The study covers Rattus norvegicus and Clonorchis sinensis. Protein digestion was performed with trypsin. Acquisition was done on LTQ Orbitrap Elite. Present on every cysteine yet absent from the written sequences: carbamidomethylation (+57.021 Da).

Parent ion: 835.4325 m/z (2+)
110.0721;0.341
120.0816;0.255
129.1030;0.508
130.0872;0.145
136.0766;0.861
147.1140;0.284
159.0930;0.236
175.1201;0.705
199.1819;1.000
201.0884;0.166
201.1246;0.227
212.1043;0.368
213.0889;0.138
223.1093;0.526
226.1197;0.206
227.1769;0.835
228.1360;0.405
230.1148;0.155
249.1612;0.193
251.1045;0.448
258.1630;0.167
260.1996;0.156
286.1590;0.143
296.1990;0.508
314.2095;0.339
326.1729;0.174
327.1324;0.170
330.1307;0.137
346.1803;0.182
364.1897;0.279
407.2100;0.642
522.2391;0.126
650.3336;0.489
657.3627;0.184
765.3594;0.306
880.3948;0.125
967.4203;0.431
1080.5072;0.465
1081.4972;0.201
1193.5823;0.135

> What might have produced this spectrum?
{"LLSYILSDDKDMTR": "99%"}

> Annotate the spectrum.
199.1819 (a2), 136.0766 (Imm-Y), 227.1769 (b2), 175.1201 (y1), 407.2100 (y3), 223.1093 (int. SY-CO), 296.1990 (b3-H2O), 650.3336 (y5), 1080.5072 (y9), 251.1045 (int. SY), 967.4203 (y8), 314.2095 (b3), 765.3594 (y6), 364.1897 (int. LSY), 201.1246 (int. LS), 346.1803 (int. LSY-H2O), 1193.5823 (y10), 522.2391 (y4), 880.3948 (y7)

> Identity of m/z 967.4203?
For m/z 967.4203, the assignment is y8: the last 8 residues (SDDKDMTR), charge 1+.

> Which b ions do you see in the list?
b2 and b3.

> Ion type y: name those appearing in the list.
y1, y3, y4, y5, y6, y7, y8, y9 and y10.